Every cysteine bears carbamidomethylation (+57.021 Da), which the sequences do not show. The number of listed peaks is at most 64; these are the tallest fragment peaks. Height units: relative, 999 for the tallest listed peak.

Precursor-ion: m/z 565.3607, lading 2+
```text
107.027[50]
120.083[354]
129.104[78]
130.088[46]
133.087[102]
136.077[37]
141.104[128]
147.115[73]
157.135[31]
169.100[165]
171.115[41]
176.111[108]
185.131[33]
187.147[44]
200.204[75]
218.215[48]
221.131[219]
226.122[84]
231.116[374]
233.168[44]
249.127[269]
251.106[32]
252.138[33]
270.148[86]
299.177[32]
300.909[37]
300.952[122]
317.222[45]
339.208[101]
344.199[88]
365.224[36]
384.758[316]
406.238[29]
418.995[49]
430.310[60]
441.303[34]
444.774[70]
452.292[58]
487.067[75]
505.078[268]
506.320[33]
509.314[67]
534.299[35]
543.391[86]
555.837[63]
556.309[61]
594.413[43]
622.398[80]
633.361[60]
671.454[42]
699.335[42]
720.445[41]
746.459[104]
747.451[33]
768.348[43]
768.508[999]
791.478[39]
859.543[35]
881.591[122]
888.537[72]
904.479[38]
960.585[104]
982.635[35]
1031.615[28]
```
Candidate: FTIPQLLGIK [99%]
Molecular formula: C55H92N12O13
Calculated monoisotopic mass: 1128.6907 Da
Precursor error: +14.3 ppm
Share of listed intensity explained: 58%
Bond coverage: 8 of 9
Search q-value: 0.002
Organism: Carnobacterium maltaromaticum
Neutral mass: 1128.707 Da
Residues whose order the peaks leave open: G8-I9
Labelled peaks: 147.115 y1+; 317.222 y3+; 430.310 y4+; 543.391 y5+; 671.454 y6+; 768.508 y7+; 384.758 y7++; 881.591 y8+; 441.303 y8++; 982.635 y9+; 249.127 b2+; 129.104 y1-H2O+; 130.088 y1-NH3+; 231.116 b2-H2O+; 344.199 b3-H2O+; 221.131 a2+; 171.115 int LG; 226.122 int PQ; 339.208 int IPQ; 452.292 int IPQL; 509.314 int PQLLG; 622.398 int PQLLGI; 120.083 immonium F

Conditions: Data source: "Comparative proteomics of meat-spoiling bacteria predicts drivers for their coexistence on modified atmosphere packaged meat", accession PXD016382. Recorded for this sample: material: bacterial cells; medium: meat simulation medium; time: exponential growth phase. Digest: trypsin. Which instrument and fragmentation? Q Exactive HF-X and HCD.